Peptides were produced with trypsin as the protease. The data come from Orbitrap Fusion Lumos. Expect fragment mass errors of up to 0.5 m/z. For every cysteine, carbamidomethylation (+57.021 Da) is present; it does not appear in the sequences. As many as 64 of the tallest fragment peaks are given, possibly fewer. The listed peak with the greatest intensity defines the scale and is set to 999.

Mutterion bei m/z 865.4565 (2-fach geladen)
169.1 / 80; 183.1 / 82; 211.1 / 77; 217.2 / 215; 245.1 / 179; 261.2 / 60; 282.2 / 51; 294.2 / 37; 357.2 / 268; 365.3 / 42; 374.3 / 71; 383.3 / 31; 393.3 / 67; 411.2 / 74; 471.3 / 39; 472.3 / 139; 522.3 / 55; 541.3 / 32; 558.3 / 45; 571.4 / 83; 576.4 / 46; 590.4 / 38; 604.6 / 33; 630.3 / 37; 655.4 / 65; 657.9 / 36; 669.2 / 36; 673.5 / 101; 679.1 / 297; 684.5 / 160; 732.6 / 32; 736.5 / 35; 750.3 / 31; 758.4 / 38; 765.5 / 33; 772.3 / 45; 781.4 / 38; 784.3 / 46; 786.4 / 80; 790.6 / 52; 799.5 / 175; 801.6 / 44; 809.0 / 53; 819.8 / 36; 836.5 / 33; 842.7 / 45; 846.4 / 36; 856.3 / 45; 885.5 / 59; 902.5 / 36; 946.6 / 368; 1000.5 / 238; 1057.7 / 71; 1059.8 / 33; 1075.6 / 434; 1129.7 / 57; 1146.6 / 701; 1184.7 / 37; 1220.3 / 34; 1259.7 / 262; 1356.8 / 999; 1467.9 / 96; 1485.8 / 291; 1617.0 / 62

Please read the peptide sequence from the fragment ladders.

Precursor at m/z 865.4565 and 2+, hence neutral mass 1728.898 Da.

Start at 19.018 (water plus a proton) and follow the y series from the C-terminus:
y? 357.2: +338.2 = a gap, left open
y? 472.3: +115.1 = D
y? 571.4: +99.1 = V
y? 684.5: +113.1 = L/I
y? 799.5: +115.0 = D
y? 946.6: +147.1 = F
y? 1075.6: +129.0 = E
y? 1146.6: +71.0 = A
y? 1259.7: +113.1 = L/I
y? 1356.8: +97.1 = P
y? 1485.8: +129.0 = E
Subtract the last y ion from the whole peptide (MH+): 244.1 = a gap that fits D + E, or F + P, or L/I + M, or M(+15.99) + P (order open)

The b-ion series, read from the N-terminus, with a start of 1.007 (one proton):
b2 245.1: +244.1 = a gap that fits D + E, or F + P, or L/I + M, or M(+15.99) + P (order open)
b3 374.3: +129.2 = E
b4 471.3: +97.0 = P
b6 655.4: +184.1 = a gap that fits A + L/I, or P + S (order open)
b7 784.3: +128.9 = E

From these steps alone: <244.1>EPLAEFDLVD<338.2>. Read L as L or I.

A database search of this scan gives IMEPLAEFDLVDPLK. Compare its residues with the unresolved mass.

244.1 Da is IM, whose residues add up to 244.125.
338.2 Da is PLK, whose residues add up to 338.232.
The whole peptide comes to 1728.901 Da, against 1728.898 measured.

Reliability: secure
Fragment matches:
* 1356.8 = y(12)
* 1146.6 = y(10)
* 1075.6 = y(9)
* 946.6 = y(8)
* 679.1 = y(12)++
* 1485.8 = y(13)
* 357.2 = y(3)
* 1259.7 = y(11)
* 217.2 = a(2)
* 245.1 = b(2)
* 799.5 = y(7)
* 684.5 = y(6)
* 472.3 = y(4)
* 1467.9 = y(13)-H2O
* 571.4 = y(5)
* 1057.7 = y(9)-H2O
* 374.3 = b(3)
* 655.4 = b(6)
* 1129.7 = y(10)-NH3
* 809.0 = y(14)++
* 784.3 = b(7)
* 471.3 = b(4)
* 781.4 = y(7)-H2O